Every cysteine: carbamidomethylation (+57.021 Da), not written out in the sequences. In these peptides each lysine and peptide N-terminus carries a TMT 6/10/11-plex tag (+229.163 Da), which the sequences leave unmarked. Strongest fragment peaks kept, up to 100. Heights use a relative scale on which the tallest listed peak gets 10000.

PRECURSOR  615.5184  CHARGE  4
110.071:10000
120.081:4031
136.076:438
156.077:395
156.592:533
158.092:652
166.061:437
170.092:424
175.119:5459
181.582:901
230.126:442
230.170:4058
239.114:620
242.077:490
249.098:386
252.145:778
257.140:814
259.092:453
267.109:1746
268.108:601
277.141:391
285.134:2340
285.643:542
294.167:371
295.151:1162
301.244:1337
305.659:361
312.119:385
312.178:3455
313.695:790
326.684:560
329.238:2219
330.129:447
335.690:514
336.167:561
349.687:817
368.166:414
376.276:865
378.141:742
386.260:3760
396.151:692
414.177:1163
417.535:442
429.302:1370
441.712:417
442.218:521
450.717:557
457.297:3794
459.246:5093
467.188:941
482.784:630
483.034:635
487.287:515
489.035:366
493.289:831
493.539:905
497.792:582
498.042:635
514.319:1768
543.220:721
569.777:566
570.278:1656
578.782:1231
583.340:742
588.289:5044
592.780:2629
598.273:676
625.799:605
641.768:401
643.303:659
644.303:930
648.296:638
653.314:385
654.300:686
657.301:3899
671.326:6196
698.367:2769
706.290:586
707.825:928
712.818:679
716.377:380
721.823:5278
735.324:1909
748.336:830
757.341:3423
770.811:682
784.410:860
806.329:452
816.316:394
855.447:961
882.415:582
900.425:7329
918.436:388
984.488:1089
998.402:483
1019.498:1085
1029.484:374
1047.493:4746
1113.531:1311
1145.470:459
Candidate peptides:
1) VGAGS(ph)DSDFHEEAIM(ox)EFHR, possible, 55%
2) VGAGSDS(ph)DFHEEAIM(ox)EFHR, possible, 45%
The site of the modification is ambiguous.
Protein match: Erythrocyte membrane-associated antigen (PF3D7_0703500, Q8IC35)
Organism: Plasmodium falciparum
Precursor neutral mass: 2458.044 Da
Fragment annotation, assuming the first: y(1) +R (175.119); y(2) +H (312.178); y(2)^2 (156.592); y(3) +F (459.246); y(3)^2 (230.126); y(4) +E (588.289); y(5) +M(ox) (735.324); y(5)^2 (368.166); b(1) +V (329.238); b(2) +G (386.260); b(3) +A (457.297); b(4) +G (514.319); b(8) (998.402); b(9) +F (1145.470); b(10)^2 +H (641.768); b(11)^2 +E (706.290); b(12)^2 +E (770.811); b(13)^2 +A (806.329); y(1)-NH3 (158.092); y(2)-H2O (294.167); y(2)-NH3 (295.151); y(3)-NH3 (442.218); y(4)-H2O (570.278); y(4)-H2O^2 (285.643); y(5)-CH4SO (671.326); y(5)-CH4SO^2 (336.167); y(6)-CH4SO (784.410); y(7)-CH4SO (855.447); y(8)-CH4SO (984.488); y(9)-CH4SO (1113.531); b(5)-H3PO4 (583.340); b(6)-H3PO4 (698.367); b(8)-H3PO4 (900.425); b(9)-H3PO4 (1047.493); b(10)-H3PO4^2 (592.780); b(11)-H3PO4^2 (657.301); b(12)-H3PO4^2 (721.823); b(13)-H3PO4^2 (757.341); a(1) (301.244); a(3) (429.302); int. HE-CO (239.114); int. HE-H2O (249.098); int. FH-CO (257.140); int. EE (259.092); int. HE (267.109); int. FH (285.134); int. EEA-H2O (312.119); int. EEA (330.129); int. HEE-H2O (378.141); int. HEE (396.151); int. FHE (414.177); int. HEEA (467.188); int. FHEE (543.220); imm. H (110.071); imm. F (120.081); tag ion (230.170)

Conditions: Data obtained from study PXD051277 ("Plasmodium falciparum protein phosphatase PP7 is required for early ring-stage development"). Organism(s): Plasmodium falciparum 3D7. Conditions of this sample: strain: 3D7 DiCre PP7-HA:loxP; material: schizonts (saponin-lysed parasite pellet); medium: RPMI 1640 with Albumax II in human erythrocytes; extract: SMOAC phosphopeptide enrichment, basic reversed-phase fractionation; tmt channels: vehicle (DMSO) vs rapamycin-induced PP7 disruption, 5 each; fraction: fraction 4. Proteolysis: trypsin. Run on Orbitrap Eclipse, fragmented with HCD.